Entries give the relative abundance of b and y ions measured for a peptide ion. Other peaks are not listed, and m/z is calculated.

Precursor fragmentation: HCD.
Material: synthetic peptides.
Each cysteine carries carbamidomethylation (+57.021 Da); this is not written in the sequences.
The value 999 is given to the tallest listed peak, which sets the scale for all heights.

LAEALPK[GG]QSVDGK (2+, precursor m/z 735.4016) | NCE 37
147.113 60 y1+
185.128 589 b2+
204.134 240 y2+
314.171 519 b3+
319.161 110 y3+
385.208 270 b4+
418.230 30 y4+
486.759 270 y8++
505.262 150 y5+
543.301 40 y9++
633.320 160 y6+
875.458 140 y7+
972.511 999 y8+
1085.595 120 y9+
1156.632 50 y10+

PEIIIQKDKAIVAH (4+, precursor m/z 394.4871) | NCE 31
156.077 999 y1+
220.137 20 y4++
227.103 440 b2+
319.703 30 y6++
326.182 330 y3+
340.187 709 b3+
374.893 20 y10+++
377.216 30 y7++
379.561 30 b10+++
412.587 20 y11+++
439.266 140 y4+
441.264 140 y8++
453.271 350 b4+
469.271 20 b8++
505.293 80 y9++
510.303 90 y5+
533.319 10 b9++
561.835 140 y10++
566.355 40 b5+
568.837 30 b10++
618.377 80 y11++
638.398 40 y6+
753.425 70 y7+
881.520 20 y8+

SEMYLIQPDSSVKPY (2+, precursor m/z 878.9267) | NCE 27
182.081 60 y1+
217.082 260 b2+
279.134 999 y2+
348.122 390 b3+
407.229 230 y3+
511.186 260 b4+
624.270 320 b5+
680.361 110 y6+
737.354 190 b6+
865.412 70 b7+
892.441 829 y8+
1020.500 300 y9+
1133.584 320 y10+
1246.668 190 y11+
1409.731 50 y12+

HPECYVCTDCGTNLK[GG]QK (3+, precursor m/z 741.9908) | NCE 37
147.113 310 y1+
235.119 819 b2+
275.171 250 y2+
517.309 759 y3+
524.192 829 b4+
630.393 420 y4+
687.255 999 b5+
744.436 430 y5+
786.324 869 b6+
845.484 280 y6+
902.505 480 y7+
946.355 190 b7+
1062.536 230 y8+
1177.563 170 y9+

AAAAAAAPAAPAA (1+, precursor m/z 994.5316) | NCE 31
143.081 20 b2+
214.119 90 b3+
258.145 599 y3+
285.156 250 b4+
329.182 150 y4+
356.193 490 b5+
427.230 999 b6+
497.272 559 y6+
498.267 390 b7+
568.309 90 y7+
595.320 240 b8+
666.357 240 b9+
737.394 80 b10+

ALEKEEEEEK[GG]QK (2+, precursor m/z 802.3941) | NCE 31
147.113 120 y1+
185.128 390 b2+
275.171 190 y2+
314.171 190 b3+
517.309 360 y3+
571.309 310 b5+
645.812 959 y9++
700.351 240 b6+
710.334 739 y10++
729.341 140 b11++
766.876 230 y11++
775.394 410 y5+
829.394 200 b7+
904.437 430 y6+
958.436 110 b8+
1033.480 769 y7+
1087.479 170 b9+
1162.522 999 y8+
1290.617 230 y9+
1329.617 150 b10+

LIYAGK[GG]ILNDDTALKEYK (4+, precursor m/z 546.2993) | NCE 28
147.113 50 y1+
227.175 310 b2+
310.176 180 y2+
376.221 10 y6++
380.721 10 b6++
390.239 30 b3+
426.745 80 y7++
437.226 10 y11+++
439.219 30 y3+
461.276 20 b4+
484.258 50 y8++
541.772 60 y9++
550.827 30 b9++
555.633 50 y13+++
567.314 60 y4+
574.640 170 y14+++
598.320 170 y15+++
598.793 260 y10++
652.674 999 y16+++
655.335 360 y11++
680.398 70 y5+
690.369 90 y17+++
711.877 280 y12++
751.435 60 y6+
760.435 80 b6+
832.946 60 y13++
852.483 70 y7+
861.457 340 y14++
873.519 20 b7+
896.976 200 y15++
967.509 40 y8+
978.507 30 y16++
1082.536 30 y9+
1196.579 40 y10+
1309.663 20 y11+